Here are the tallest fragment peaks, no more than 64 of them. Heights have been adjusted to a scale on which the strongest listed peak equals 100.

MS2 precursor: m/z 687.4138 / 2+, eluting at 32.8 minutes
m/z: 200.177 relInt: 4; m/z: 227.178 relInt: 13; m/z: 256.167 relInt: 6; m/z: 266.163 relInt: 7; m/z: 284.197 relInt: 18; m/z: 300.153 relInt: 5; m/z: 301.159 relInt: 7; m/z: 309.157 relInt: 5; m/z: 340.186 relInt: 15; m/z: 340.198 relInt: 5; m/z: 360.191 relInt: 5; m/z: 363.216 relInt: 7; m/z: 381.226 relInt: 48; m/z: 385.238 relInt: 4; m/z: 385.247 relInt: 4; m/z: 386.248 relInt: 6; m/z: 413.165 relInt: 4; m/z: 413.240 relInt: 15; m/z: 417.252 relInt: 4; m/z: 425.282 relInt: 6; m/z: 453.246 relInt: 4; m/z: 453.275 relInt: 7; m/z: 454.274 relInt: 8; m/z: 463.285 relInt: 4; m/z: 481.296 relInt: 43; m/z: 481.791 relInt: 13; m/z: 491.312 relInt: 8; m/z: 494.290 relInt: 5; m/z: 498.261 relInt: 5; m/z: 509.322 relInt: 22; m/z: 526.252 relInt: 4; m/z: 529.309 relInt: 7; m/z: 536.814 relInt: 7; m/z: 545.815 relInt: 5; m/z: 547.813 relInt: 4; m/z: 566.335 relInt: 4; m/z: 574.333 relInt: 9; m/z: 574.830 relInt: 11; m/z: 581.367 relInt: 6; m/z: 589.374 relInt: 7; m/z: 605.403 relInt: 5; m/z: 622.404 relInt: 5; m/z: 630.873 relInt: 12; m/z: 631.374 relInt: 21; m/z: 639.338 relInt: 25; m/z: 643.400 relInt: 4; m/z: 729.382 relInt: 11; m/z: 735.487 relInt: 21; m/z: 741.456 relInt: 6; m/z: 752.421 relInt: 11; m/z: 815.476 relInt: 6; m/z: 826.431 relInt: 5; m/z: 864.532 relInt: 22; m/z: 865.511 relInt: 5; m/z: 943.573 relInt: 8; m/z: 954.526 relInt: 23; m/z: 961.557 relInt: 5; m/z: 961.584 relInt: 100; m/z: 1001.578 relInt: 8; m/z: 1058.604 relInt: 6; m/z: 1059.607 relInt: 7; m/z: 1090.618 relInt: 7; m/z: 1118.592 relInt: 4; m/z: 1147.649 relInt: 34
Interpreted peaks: 381.226 y3 +PHK | 509.322 y4 +K | 622.404 y5 +I | 735.487 y6 +L | 864.532 y7 +E | 961.584 y8 +P | 481.296 y8++ | 1090.618 y9 +E | 545.815 y9++ | 1147.649 y10 +G | 574.333 y10++ | 630.873 y11++ +L | 227.178 b2 +IL | 284.197 b3 +G | 413.240 b4 +E | 639.338 b6 +PE | 752.421 b7 +L | 865.511 b8 +I | 266.163 y2-H2O | 363.216 y3-H2O | 491.312 y4-H2O | 943.573 y8-H2O | 385.247 a4 | 300.153 internal-LGE | 340.186 internal-PEL | 413.165 internal-GEPE | 453.275 internal-PELI | 581.367 internal-PELIK | 574.830 y10++ isotope
Matches:
* ILGEPELIKPHK (99%)
Modifications: none; Bonds covered: 9 of 11; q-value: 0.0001; Order taken from the database: P10-K12

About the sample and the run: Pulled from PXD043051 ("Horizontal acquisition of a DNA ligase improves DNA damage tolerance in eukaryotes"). The sample was obtained from Adineta vaga. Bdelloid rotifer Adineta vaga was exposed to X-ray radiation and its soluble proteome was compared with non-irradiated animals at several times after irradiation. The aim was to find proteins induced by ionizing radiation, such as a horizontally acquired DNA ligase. Experimental condition: material: whole animal soluble protein extract. Cleavage enzyme: trypsin. The data come from timsTOF Pro.